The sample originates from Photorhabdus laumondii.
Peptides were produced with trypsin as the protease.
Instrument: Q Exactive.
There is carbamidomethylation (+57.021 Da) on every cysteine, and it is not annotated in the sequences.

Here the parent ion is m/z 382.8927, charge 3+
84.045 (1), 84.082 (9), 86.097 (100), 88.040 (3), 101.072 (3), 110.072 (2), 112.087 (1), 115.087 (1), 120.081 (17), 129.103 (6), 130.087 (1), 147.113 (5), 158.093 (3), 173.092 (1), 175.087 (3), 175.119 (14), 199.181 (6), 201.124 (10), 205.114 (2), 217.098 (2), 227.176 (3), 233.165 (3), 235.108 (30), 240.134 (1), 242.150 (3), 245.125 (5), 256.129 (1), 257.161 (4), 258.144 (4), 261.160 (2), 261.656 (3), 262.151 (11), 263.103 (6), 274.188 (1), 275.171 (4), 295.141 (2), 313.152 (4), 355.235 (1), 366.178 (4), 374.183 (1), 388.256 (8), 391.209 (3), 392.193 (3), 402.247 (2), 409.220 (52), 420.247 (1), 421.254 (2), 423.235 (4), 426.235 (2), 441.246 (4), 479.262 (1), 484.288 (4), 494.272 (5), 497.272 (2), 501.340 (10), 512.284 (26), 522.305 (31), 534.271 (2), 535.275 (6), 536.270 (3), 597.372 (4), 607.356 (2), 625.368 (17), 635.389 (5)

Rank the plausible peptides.
KAGPSALIFSR, probability 0.99

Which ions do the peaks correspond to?
immonium L/I (86.097), y3 (409.220), y4 (522.305), internal-FS (235.108), b6 (512.284), b3-H2O++ (120.081), b7 (625.368), y1 (175.119), y2 (262.151), immonium K-NH3 (84.082), internal-LI-CO (199.181), y5 (635.389), b6-H2O (494.272), y2-NH3 (245.125), b5-H2O (423.235), b3 (257.161), internal-AGPS (313.152), a6 (484.288), b5 (441.246), a7 (597.372), y3-NH3 (392.193), internal-IF-CO (233.165), y1-NH3 (158.093), internal-LI (227.176), y4++ (261.656), y3-H2O (391.209), b7-H2O (607.356), y3++ (205.114), internal-IF (261.160), internal-FS-H2O (217.098), b3-NH3 (240.134), internal-PSA (256.129), immonium R-NH3 (112.087)